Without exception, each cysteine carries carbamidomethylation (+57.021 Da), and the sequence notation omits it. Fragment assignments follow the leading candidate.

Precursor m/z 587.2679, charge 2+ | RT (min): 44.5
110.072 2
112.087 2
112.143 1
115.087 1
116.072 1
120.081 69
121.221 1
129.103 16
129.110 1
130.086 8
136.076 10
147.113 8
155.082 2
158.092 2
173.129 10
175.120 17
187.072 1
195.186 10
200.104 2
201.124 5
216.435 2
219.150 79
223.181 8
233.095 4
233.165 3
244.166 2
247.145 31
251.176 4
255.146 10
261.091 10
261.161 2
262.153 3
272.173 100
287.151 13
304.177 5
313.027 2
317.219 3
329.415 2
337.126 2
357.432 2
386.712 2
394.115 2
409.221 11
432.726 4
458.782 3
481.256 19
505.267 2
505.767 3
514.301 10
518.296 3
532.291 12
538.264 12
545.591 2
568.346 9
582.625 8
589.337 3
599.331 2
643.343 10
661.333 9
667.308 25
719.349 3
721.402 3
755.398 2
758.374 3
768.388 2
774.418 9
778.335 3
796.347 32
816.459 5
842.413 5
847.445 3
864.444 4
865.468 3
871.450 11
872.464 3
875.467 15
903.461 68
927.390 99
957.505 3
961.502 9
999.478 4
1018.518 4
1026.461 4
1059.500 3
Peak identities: 112.09 = imm(R-NH3); 120.08 = imm(F); 158.09 = y1-NH3; 175.12 = y1; 219.15 = a2; 233.10 = int. MQ[Deamidated]-CO; 247.15 = b2; 261.09 = int. MQ[Deamidated]; 262.15 = y2; 409.22 = y3; 538.26 = y4; 667.31 = y5; 778.34 = y6-H2O; 796.35 = y6; 927.39 = y7; 1026.46 = y8
Putative peptide: FVMQ[Deamidated]EEFSR [almost certain, 99%]
Monoisotopic mass: 1172.5172 Da
Precursor mass error: +3.4 ppm
Intensity explained: 44%
Backbone bonds with an ion: 8 of 8
Source protein: Protein disulfide-isomerase A3 (PDIA3, P30101)
Location: 336-344
Protein's organism: Homo sapiens
Neutral mass: 1172.521 Da
Residues the ladder does not order: none

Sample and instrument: Source organism: Homo sapiens. Proteins were cut into peptides with trypsin. The method of fragmentation was HCD.